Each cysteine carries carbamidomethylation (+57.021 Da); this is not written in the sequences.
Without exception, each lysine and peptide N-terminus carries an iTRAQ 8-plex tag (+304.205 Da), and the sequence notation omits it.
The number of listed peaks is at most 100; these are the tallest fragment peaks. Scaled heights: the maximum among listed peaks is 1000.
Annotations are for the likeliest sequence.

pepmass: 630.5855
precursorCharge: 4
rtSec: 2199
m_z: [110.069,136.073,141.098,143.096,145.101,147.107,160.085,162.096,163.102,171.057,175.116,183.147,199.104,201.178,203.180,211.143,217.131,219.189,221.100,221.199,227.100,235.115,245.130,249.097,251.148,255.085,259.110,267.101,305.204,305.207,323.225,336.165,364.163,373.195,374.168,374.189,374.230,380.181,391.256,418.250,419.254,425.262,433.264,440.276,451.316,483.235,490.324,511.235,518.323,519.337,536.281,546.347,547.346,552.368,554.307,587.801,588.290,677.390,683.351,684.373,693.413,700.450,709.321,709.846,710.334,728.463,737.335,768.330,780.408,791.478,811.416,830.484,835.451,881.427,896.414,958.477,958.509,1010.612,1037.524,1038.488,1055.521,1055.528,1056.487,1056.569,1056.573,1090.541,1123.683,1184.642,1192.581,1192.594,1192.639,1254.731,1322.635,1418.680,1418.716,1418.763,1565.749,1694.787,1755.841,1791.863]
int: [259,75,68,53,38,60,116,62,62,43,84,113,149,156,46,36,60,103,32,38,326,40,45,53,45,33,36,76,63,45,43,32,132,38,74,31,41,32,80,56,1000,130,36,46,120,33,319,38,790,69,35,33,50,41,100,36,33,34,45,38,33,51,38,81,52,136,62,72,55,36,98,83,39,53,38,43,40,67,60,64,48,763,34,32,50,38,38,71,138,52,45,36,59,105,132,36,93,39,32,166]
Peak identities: 110.07 H immonium | 175.12 y1 | 211.14 PL internal | 245.13 FP internal | 251.15 HL internal | 364.16 PEH internal | 391.26 a1 | 419.25 b1 | 425.26 y3 | 490.32 a2 | 518.32 b2 | 554.31 y4 | 587.80 y9-18^2 | 588.29 y9-17^2 | 683.35 y5 | 709.85 y11^2 | 728.46 b4 | 768.33 PFQEEH internal | 811.42 y6 | 896.41 y14^2 | 958.48 y7 | 1037.52 y8-18 | 1038.49 y8-17 | 1055.53 y8 | 1192.58 y9 | 1418.68 y11 | 1565.75 y12 | 1694.79 y13 | 1791.86 y14
Hits:
#1 NVPLPEFPEHPFQEEHLR (probable)
Modifications: only the fixed ones | Theoretical neutral mass: 2518.2912 Da | Mass error: +8.6 ppm | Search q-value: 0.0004 | Measured neutral mass: 2518.313 Da | Residues whose order the peaks leave open: P3-L4, P8-E9, H16-L17

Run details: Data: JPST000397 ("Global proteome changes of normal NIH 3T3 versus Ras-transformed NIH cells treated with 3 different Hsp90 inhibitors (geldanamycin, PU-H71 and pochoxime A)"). Origin (species): Mus musculus. Conditions of this sample: material: cultured fibroblast cells; time: 24 h treatment; medium: DMEM with 10% fetal bovine serum; mixed in run: normal NIH-3T3 and Ras-transformed NIH-3T3 cells treated with vehicle (DMSO), geldanamycin, PU-H71 or pochoxime A. Cleaved with trypsin. Note that the instrument was TripleTOF 5600.